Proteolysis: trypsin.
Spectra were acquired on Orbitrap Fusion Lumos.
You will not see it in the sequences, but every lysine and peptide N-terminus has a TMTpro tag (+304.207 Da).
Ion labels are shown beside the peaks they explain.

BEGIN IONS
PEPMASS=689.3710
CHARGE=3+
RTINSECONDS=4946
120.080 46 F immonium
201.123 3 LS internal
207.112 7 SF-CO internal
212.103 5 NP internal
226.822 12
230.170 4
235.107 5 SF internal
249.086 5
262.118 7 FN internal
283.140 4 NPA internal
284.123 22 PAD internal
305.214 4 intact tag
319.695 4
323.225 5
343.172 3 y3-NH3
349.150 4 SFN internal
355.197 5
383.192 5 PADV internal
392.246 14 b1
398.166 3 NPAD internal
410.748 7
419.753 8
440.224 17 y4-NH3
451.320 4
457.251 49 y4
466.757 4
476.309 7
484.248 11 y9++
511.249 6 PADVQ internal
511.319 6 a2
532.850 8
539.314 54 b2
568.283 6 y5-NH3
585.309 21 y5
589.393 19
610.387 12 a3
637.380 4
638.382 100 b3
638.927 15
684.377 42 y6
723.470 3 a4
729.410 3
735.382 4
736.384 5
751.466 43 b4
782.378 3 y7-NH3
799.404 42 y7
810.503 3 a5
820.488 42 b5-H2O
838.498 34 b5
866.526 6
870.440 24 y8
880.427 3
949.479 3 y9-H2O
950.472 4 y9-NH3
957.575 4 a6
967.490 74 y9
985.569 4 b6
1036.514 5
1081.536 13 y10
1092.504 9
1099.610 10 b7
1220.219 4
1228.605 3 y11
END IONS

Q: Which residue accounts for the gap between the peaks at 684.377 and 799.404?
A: The gap amounts to 115.027; the matching residue is aspartate (D) at residue mass 115.027.

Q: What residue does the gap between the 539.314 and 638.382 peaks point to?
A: The interval measures 99.068 and matches valine (V), residue mass 99.068.

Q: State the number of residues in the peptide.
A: The peptide is 16 residues long.

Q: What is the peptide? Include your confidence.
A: SFVLSFNPADVQPNAR (very high)

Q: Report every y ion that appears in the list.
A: y4, y5, y6, y7, y8, y9, y10 and y11.

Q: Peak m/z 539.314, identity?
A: Ion b2 is the peak at m/z 539.314: the first 2 residues (SF), charge 1+.

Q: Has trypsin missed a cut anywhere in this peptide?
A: The peptide contains none.